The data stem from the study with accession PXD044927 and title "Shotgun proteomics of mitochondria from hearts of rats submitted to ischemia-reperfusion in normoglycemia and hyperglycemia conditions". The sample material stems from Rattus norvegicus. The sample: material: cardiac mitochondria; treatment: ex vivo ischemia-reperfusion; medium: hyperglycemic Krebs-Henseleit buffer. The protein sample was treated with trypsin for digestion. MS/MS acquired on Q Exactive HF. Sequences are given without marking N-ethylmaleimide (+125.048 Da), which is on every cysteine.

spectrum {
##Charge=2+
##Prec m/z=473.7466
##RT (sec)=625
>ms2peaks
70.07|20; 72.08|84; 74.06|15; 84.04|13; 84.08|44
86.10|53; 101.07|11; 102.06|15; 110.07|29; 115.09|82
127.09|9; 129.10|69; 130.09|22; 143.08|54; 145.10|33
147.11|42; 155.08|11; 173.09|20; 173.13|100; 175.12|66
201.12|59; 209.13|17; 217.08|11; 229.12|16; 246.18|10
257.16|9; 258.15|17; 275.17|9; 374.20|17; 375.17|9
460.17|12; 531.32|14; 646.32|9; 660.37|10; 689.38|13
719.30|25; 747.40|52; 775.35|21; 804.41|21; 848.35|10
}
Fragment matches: {"72.08": "Imm-V", "74.06": "Imm-T", "84.04": "Imm-E-H2O", "84.08": "Imm-K-NH3", "102.06": "Imm-E", "115.09": "a2", "129.10": "y1-H2O", "130.09": "y1-NH3", "143.08": "b2", "147.11": "y1", "246.18": "y2", "460.17": "internal DTNE", "689.38": "y6", "804.41": "y7"}
Sequence: AADTNEVVK 99%
PTMs: none | Calculated monoisotopic mass: 945.4767 Da | Precursor error: +2.0 ppm | Matched intensity: 43% | Bond coverage: 4 of 8 | Protein: Inositol polyphosphate-5-phosphatase A (Inpp5a, D3ZZX1) | Measured neutral mass: 945.479 Da